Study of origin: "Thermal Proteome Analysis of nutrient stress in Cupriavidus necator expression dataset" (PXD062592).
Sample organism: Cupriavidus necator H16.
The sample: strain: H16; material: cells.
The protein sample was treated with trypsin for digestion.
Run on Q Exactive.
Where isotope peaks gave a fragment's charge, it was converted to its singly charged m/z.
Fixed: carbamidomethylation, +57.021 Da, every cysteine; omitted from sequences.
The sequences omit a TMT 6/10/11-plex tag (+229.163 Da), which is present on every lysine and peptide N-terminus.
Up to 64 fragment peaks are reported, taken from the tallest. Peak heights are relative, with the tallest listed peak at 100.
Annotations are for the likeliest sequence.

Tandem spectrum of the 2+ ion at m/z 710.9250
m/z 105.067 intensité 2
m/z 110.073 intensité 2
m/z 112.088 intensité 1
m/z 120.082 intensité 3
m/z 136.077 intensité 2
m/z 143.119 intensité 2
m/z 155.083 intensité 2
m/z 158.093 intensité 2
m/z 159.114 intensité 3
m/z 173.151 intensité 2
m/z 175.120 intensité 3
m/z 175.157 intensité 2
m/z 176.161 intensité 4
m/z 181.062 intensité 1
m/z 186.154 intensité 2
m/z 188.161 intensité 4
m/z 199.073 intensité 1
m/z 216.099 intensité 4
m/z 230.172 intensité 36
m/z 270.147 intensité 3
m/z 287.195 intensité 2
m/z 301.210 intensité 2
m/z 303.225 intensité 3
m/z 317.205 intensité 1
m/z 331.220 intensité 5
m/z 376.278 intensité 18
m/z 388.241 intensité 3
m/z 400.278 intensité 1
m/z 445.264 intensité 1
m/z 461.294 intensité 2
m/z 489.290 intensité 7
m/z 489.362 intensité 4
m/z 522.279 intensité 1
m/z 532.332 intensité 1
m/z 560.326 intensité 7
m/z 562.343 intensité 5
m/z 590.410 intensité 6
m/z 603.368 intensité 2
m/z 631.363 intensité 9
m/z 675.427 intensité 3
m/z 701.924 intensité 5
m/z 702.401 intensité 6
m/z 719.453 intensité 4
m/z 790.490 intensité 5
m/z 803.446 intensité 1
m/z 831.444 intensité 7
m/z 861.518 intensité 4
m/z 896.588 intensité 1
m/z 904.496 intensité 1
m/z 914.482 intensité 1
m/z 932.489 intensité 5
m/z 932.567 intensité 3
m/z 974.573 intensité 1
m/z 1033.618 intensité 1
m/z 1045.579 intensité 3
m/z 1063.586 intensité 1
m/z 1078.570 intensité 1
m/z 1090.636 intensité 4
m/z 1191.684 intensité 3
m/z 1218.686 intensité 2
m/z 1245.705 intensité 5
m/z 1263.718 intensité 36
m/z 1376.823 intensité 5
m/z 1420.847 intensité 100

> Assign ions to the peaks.
m/z 376.278: y1 +K
m/z 489.362: y2 +L
m/z 590.410: y3 +T
m/z 719.453: y4 +E
m/z 790.490: y5 +A
m/z 932.567: y7 +AA
m/z 1033.618: y8 +T
m/z 1090.636: y9 +G
m/z 331.220: b1 +T
m/z 388.241: b2 +G
m/z 489.290: b3 +T
m/z 560.326: b4 +A
m/z 631.363: b5 +A
m/z 702.401: b6 +A
m/z 831.444: b7 +E
m/z 932.489: b8 +T
m/z 1045.579: b9 +L
m/z 914.482: b8-H2O
m/z 303.225: a1
m/z 461.294: a3
m/z 532.332: a4
m/z 603.368: a5
m/z 803.446: a7
m/z 904.496: a8
m/z 701.924: p-H2O(2+)
m/z 1420.847: p
m/z 230.172: intact tag

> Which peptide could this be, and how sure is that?
TGTAAAETLK [secure]

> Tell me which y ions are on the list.
y1, y2, y3, y4, y5, y7, y8 and y9.

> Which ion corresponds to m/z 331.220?
That peak, m/z 331.220, is b1: the first residue (T), charge 1+.